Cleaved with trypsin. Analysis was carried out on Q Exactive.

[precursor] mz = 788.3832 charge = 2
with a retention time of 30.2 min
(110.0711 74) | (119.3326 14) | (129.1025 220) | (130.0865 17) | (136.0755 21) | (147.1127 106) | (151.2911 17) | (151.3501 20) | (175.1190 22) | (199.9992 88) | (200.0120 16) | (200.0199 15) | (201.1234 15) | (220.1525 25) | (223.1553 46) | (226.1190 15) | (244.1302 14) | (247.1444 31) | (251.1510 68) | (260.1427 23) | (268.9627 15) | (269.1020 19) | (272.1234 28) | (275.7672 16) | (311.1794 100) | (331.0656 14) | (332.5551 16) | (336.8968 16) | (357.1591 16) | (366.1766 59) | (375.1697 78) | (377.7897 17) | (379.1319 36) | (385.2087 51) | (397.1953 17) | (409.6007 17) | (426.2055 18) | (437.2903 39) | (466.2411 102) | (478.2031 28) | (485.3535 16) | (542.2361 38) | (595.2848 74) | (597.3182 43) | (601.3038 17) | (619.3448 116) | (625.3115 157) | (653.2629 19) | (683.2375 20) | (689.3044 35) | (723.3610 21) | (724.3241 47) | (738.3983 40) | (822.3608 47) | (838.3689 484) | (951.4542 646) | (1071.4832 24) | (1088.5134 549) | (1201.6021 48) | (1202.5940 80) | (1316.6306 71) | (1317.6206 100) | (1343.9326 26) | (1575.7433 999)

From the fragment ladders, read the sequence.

The precursor's neutral mass is 1574.752 Da, given m/z 788.3832 and charge 2+.

y ladder as read from the C-terminus, with water plus a proton (19.018) as the base:
y1 175.1190: +156.1012 = R
y 466.2411: +291.1221 = tentatively Q + Y, order unknown
y 595.2848: +129.0437 = E
y 724.3241: +129.0393 = E
y 838.3689: +114.0448 = N
y 951.4542: +113.0853 = L/I
y 1088.5134: +137.0592 = H
y 1201.6021: +113.0887 = L/I
y 1316.6306: +115.0285 = D
The last y ion falls 259.13 short of MH+, which corresponds to tentatively K + M, order unknown

b series, read from the N-terminus, starting from a proton (1.007):
b2 260.1427: +259.1354 = tentatively K + M, order unknown
b3 375.1697: +115.0270 = D
b5 625.3115: +250.1418 = tentatively H + L/I, order unknown
b6 738.3983: +113.0868 = L/I

So far the sequence reads <259.1354>DLHLNEE<291.1221>R, with masses in place of the unread parts. Any L could be I.

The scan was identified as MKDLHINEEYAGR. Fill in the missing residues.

MK accounts for the 259.1354 gap (calc. 259.135).
YAG accounts for the 291.1221 gap (calc. 291.122).
Its calculated mass is 1574.751 Da, and the precursor gives 1574.752.

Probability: 0.99
Labelled peaks:
| m/z | ion |
|---|---|
| 110.0711 | immonium H |
| 136.0755 | immonium Y |
| 175.1190 | y1 |
| 223.1553 | int LH-28 |
| 244.1302 | int KD |
| 251.1510 | int LH |
| 260.1427 | b2 |
| 357.1591 | b3-18 |
| 366.1766 | int DLH |
| 375.1697 | b3 |
| 466.2411 | y4 |
| 595.2848 | y5 |
| 597.3182 | a5 |
| 601.3038 | y10^2+ |
| 625.3115 | b5 |
| 724.3241 | y6 |
| 738.3983 | b6 |
| 838.3689 | y7 |
| 951.4542 | y8 |
| 1071.4832 | y9-17 |
| 1088.5134 | y9 |
| 1201.6021 | y10 |
| 1316.6306 | y11 |